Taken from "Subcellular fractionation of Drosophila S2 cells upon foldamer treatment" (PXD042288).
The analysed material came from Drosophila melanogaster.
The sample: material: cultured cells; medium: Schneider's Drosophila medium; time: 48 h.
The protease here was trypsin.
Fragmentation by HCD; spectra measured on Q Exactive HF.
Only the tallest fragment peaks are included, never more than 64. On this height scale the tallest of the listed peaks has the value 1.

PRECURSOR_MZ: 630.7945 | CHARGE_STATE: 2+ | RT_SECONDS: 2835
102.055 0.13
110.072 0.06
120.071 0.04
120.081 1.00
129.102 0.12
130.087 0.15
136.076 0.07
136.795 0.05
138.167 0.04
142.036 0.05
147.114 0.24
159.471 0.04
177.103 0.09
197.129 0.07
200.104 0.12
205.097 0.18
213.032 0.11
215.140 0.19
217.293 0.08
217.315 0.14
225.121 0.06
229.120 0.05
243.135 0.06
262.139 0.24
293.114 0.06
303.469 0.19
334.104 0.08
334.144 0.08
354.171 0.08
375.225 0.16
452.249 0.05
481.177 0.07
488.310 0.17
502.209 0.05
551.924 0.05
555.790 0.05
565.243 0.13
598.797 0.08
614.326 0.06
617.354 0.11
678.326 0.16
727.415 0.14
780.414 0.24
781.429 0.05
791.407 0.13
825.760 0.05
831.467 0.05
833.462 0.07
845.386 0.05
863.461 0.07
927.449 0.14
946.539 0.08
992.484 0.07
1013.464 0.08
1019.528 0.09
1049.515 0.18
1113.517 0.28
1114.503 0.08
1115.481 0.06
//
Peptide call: FGEM[Oxidation]YELLDK - confident
Elemental formula: C57H85N11O19S; Theoretical neutral mass: 1259.5744 Da; Share of listed intensity explained: 59%; Bonds covered: 9 of 9; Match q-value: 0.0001; Organism: Drosophila melanogaster; Neutral mass: 1259.574 Da
What each peak is: 147.114 y1, 262.139 y2, 375.225 y3, 488.310 y4, 617.354 y5, 780.414 y6, 927.449 y7, 1113.517 y9, 205.097 b2, 334.144 b3, 481.177 b4, 129.102 y1-H2O, 130.087 y1-NH3, 1049.515 y9-CH4SO, 177.103 a2, 598.797 precursor-CH4SO++, 215.140 int EL-CO, 229.120 int LD, 243.135 int EL, 293.114 int YE, 102.055 immonium E, 120.081 immonium F, 136.076 immonium Y